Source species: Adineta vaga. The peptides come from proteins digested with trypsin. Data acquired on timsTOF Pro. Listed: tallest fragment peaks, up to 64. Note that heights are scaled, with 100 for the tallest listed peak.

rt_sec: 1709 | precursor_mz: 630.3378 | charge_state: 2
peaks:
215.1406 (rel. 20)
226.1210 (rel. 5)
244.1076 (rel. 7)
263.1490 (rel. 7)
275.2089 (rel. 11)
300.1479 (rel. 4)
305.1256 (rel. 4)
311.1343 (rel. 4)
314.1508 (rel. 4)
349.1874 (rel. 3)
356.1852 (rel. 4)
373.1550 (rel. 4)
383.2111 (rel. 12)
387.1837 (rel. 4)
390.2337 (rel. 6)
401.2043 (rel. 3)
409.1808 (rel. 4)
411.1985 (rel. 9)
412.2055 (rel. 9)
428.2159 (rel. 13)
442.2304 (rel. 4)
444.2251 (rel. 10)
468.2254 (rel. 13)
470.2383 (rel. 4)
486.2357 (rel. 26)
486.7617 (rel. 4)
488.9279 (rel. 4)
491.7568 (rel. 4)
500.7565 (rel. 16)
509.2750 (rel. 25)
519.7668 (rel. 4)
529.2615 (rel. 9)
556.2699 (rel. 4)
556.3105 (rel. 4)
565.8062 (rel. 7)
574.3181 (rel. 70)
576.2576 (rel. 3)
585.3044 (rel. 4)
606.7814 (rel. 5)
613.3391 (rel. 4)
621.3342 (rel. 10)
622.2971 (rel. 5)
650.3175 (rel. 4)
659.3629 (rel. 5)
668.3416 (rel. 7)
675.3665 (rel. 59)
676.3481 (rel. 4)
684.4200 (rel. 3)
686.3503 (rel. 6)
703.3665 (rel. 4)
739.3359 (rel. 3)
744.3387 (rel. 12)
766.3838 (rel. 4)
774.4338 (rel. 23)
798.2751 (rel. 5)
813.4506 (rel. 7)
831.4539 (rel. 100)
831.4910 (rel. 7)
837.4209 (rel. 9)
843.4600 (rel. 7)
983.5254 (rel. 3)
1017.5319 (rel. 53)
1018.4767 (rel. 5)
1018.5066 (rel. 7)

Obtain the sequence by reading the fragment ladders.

With a charge of 2+, the precursor at m/z 630.3378 amounts to 1258.661 Da as a neutral molecule.

y ions in order from the C-terminus, measured from water plus a proton (19.018):
y2 275.2089: +256.1911 = a gap consistent with K + K
y3 390.2337: +115.0248 = D
y5 574.3181: +184.0844 = perhaps P + S (order unknown)
y6 675.3665: +101.0484 = T
y7 774.4338: +99.0673 = V
y8 831.4539: +57.0201 = G
y9 1017.5319: +186.0780 = W
Remaining mass between the last y ion and MH+: 242.14 = perhaps E + L/I, or K + N (order unknown)

b series, read from the N-terminus, beginning at a proton (1.007):
b ion 486.2357: +485.2284 = a stretch that the mass alone does not identify
b ion 585.3044: +99.0687 = V
b ion 686.3503: +101.0459 = T

That gives <242.14>WGVT<184.0844>D<256.1911>; these steps do not settle the rest.

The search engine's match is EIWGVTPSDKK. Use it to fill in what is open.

242.14: EI, 242.127 by calculation
184.0844: PS, 184.085 by calculation
256.1911: KK, 256.190 by calculation
The peptide's calculated mass is 1258.656 Da.

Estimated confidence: 0.99
Fragment assignments: {"275.2089": "y2", "390.2337": "y3", "574.3181": "y5", "675.3665": "y6", "774.4338": "y7", "831.4539": "y8", "1017.5319": "y9", "509.2750": "y9(2+)", "565.8062": "y10(2+)", "486.2357": "b4", "585.3044": "b5", "686.3503": "b6", "556.3105": "y5-H2O", "813.4506": "y8-H2O", "500.7565": "y9-NH3(2+)", "411.1985": "b3-H2O", "468.2254": "b4-H2O", "668.3416": "b6-H2O", "215.1406": "a2", "621.3342": "precursor-H2O(2+)", "244.1076": "int(WG)", "428.2159": "int(PSDK)", "444.2251": "int(WGVT)"}